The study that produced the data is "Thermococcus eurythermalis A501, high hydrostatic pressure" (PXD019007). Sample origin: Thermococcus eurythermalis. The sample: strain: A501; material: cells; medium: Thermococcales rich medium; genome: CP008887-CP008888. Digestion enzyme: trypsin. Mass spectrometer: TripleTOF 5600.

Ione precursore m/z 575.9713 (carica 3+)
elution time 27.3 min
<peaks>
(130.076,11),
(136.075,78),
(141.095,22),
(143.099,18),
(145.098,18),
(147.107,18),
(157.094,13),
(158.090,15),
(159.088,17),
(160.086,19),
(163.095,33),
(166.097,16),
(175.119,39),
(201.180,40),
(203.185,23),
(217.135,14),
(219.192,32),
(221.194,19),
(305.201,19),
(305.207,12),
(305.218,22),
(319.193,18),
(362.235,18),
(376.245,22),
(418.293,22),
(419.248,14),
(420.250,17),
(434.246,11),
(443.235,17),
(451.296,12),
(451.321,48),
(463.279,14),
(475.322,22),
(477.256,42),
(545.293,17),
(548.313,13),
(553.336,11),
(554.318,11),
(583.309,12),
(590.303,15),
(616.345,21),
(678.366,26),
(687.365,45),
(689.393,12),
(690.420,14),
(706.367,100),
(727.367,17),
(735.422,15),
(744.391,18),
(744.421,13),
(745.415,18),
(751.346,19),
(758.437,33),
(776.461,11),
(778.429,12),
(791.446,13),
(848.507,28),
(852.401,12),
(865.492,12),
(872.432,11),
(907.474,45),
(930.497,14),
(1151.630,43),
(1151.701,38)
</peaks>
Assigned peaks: Y immonium = 136.08, y1-NH3 = 158.09, y1 = 175.12, b1 = 362.24, b2 = 463.28, y5 = 616.35, b4 = 706.37, y6-NH3 = 727.37, y6 = 744.39, y7 = 907.47
Likeliest peptide: (+304.21)-GTNEIYQALQER (very high)
Theoretical neutral mass: 1724.9000 Da
Error: -4.6 ppm
Share of listed intensity explained: 25%
Cleavages seen: 7 of 11
Source protein: DNA-binding protein (TEU_06355, A0A097QU12)
Position in protein: 40-51
Protein's organism: Thermococcus eurythermalis